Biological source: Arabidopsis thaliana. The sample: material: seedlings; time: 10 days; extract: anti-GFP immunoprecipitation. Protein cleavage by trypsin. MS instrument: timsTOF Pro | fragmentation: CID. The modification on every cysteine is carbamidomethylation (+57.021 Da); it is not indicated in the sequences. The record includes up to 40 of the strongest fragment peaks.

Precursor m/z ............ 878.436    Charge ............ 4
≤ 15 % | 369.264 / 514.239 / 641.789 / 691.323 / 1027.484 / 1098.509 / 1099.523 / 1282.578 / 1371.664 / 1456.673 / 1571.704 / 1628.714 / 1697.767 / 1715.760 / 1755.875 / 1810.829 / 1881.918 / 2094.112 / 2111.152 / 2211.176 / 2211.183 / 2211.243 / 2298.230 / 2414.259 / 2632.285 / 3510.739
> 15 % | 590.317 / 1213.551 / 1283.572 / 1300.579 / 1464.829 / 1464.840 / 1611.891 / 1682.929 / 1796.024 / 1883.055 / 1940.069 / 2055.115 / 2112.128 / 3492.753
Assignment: LVRPDDTDDADSVGDGSLAFPNHVSVKIPFGNR, fairly confident
Mods: none; Monoisotopic mass: 3509.7175 Da; Share of listed intensity explained: 80%; Specificity: one end was not made by the enzyme; Residues whose order the peaks leave open: L1-R3, P4-D9, P21-I28, P29-R33
Peaks accounted for: b3 (369.26); b9^2+ (514.24); y5 (590.32); b12-H2O^2+ (641.79); b13-H2O^2+ (691.32); b9 (1027.48); b10 (1098.51); b11 (1213.55); b12-H2O (1282.58); b12-NH3 (1283.57); b12 (1300.58); b14 (1456.67); y13 (1464.83); b15 (1571.70); y14 (1611.89); b16 (1628.71); y15 (1682.93); b17-H2O (1697.77); b17 (1715.76); y16 (1796.02); b18-H2O (1810.83); y17 (1883.06); y18 (1940.07); y19 (2055.12); y20-H2O (2094.11); y20 (2112.13); y21 (2211.18); y22 (2298.23)